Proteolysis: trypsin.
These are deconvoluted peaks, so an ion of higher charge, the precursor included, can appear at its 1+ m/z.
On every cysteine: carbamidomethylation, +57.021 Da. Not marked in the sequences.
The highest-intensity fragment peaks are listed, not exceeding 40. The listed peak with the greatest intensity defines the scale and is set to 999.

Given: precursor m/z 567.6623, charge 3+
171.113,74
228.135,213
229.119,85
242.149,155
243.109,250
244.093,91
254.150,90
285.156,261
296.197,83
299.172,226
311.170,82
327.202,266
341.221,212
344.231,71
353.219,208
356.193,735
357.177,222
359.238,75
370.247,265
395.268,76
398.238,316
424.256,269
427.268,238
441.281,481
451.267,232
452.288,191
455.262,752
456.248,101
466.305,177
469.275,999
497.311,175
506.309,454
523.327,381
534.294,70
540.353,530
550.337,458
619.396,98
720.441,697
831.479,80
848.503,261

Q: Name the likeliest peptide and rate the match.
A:
1) LDQVLGNIQTLFLAR | very high

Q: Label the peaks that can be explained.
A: 720.441 (y6) | 506.309 (y4) | 848.503 (y7) | 357.177 (b3) | 456.248 (b4) | 619.396 (y5) | 229.119 (b2) | 831.479 (y7-NH3) | 359.238 (y3)